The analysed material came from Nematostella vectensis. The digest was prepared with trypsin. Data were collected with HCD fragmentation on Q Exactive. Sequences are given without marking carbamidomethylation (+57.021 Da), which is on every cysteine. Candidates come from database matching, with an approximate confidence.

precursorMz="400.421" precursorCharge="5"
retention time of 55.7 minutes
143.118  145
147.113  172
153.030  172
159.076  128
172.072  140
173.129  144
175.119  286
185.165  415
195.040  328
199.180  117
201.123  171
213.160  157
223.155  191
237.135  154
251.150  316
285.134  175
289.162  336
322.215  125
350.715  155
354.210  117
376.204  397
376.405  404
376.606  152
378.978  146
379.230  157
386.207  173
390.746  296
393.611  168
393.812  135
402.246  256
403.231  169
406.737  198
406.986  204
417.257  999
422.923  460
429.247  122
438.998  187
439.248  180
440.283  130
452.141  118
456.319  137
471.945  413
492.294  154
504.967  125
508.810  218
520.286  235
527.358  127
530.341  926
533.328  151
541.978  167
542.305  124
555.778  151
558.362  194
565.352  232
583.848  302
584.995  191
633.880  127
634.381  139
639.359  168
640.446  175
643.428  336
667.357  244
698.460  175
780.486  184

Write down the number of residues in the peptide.
18 residues.

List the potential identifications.
NGGQEVFHLHVHILGGRK
Chance of being right: 99%
Next best: nothing close

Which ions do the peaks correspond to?
y1	147.11
b2	172.07
y6^2+	322.22
y7^2+	390.75
y4	417.26
y11^3+	422.92
y8^2+	440.28
y12^3+	471.95
y13^3+	504.97
y9^2+	508.81
y5	530.34
y10^2+	565.35
y11^2+	633.88
y11^2+ iso1	634.38
y6	643.43
y7	780.49

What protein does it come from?
HIT domain-containing protein (NEMVEDRAFT_v1g231092, A7SX81), residues 93 to 110.

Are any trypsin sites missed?
Yes: after R17 (1 in all).

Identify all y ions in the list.
y1, y4, y5, y6, y7, y8, y9, y10, y11, y12 and y13.

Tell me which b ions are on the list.
b2.